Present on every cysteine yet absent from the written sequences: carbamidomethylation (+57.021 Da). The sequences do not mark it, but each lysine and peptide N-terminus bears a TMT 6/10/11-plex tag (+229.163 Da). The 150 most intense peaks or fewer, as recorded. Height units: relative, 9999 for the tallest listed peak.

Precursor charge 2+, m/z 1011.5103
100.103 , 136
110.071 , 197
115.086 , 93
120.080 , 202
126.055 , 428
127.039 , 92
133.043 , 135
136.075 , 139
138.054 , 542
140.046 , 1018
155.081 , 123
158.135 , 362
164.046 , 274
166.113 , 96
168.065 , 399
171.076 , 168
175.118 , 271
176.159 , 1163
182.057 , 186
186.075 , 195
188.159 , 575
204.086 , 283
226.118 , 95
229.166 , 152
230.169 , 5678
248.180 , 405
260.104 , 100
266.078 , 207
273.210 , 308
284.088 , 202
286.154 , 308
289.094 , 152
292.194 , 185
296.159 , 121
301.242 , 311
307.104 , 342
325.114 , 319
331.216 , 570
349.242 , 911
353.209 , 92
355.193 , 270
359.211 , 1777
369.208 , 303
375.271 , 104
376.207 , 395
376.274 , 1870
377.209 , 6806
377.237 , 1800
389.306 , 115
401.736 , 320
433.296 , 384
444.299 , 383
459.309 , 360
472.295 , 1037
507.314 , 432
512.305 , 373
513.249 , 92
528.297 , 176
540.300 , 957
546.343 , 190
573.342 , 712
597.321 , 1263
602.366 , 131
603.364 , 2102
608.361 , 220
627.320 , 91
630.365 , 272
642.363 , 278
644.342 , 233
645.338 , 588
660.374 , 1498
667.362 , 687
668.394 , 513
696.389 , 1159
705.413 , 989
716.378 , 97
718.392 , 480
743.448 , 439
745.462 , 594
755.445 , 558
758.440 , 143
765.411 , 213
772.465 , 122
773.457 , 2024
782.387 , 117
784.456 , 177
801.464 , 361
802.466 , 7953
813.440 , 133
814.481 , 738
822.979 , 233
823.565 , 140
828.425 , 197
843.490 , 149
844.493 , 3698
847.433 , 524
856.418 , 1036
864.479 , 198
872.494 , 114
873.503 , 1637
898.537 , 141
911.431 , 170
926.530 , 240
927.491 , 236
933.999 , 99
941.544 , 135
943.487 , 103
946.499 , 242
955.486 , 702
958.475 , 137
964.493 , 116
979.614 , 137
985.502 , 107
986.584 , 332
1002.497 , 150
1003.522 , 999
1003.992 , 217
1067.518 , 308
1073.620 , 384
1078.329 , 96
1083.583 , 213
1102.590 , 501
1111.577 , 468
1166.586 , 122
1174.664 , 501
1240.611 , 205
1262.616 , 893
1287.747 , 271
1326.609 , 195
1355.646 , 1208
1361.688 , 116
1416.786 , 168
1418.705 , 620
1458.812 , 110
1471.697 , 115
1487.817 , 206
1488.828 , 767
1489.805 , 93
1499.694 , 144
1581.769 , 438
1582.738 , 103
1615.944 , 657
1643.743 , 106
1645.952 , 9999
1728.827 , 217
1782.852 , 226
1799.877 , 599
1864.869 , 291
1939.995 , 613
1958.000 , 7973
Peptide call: FYGVCVGVEDGSM[Oxidation]K (90%)
Mods: oxidation on M13; Formula: C83[13C]8H142N18[15N]2O27S2; Error: +2.8 ppm; Share of listed intensity explained: 28%; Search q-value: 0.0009; Source protein: Kazal-like domain-containing protein (NEMVEDRAFT_v1g107573, A7S7E5); Residues whose order the peaks leave open: G7-V8, G11-S12
Ion assignments:
230.169: cleaved tag
603.364: y(4)-CH4SO
376.274: y(1)
377.237: b(1)
597.321: b(3)
1355.646: b(10)
696.389: b(4)
856.418: b(5)
1003.522: y(8)-CH4SO
540.300: b(2)
349.242: a(1)
1262.616: y(10)-CH4SO
955.486: b(6)
667.362: y(4)
1418.705: y(12)-CH4SO
847.433: y(6)-CH4SO
668.394: a(4)
1102.590: y(9)-CH4SO
718.392: y(5)-CH4SO
1111.577: b(8)
1581.769: y(13)-CH4SO
512.305: a(2)
459.309: y(2)-CH4SO
1067.518: y(8)
946.499: y(7)-CH4SO
927.491: a(6)
1083.583: a(8)
1240.611: b(9)
120.080: F immonium
828.425: a(5)
1326.609: y(10)
546.343: y(3)-CH4SO
911.431: y(6)
1002.497: prec-H2O++
1499.694: b(12)
136.075: Y immonium
133.043: C(cam) immonium
1166.586: y(9)
782.387: y(5)
1361.688: y(11)-CH4SO
1471.697: a(12)
1582.738: b(13)-CH4SO

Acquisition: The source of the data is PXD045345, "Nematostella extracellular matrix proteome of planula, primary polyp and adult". Species: Nematostella vectensis. The digesting enzyme was trypsin. The mass spectrometer was Q Exactive.